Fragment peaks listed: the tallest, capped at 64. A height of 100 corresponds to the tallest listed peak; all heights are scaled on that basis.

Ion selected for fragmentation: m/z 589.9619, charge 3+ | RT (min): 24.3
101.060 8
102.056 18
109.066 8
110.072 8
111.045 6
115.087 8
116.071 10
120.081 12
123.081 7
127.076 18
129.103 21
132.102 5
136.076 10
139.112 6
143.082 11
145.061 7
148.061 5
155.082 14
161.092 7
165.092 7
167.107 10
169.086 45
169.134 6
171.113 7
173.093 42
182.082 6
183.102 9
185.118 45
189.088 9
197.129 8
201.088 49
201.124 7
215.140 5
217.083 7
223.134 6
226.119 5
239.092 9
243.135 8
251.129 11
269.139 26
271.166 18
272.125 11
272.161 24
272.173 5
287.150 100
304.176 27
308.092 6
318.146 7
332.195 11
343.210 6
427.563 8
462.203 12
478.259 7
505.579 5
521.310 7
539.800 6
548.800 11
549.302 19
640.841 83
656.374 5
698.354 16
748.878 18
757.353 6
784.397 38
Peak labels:
* 640.841 = y11++
* 201.088 = b2
* 173.093 = a2
* 784.397 = y14++
* 748.878 = y13++
* 102.056 = imm E
* 698.354 = y12++
* 272.125 = b3
* 478.259 = y8++
* 343.210 = y3
* 272.173 = y2
Putative peptide: AEATDPVEQRAQEAPR
Est. probability: 90%
Elemental formula: C72H118N24O28 | Monoisotopic mass: 1766.8547 Da | Share of listed intensity explained: 30% | Cleavages seen: 7 of 15 | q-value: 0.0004 | From protein: Cholecystokinin (Cck, P09240) | Position in protein: 26-41 | Organism: Mus musculus | Residues whose order the peaks leave open: A1-E2, P6-E8, Q9-E13, P15-R16

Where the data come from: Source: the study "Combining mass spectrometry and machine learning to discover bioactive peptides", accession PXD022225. Sample origin: Mus musculus. Conditions of this sample: material: brain; strain: C57BL/KS; genotype: Lepr db/+; health: lean control; time: age 15 weeks. Proteolytic digestion was not part of the sample preparation. Fragmentation was done with HCD.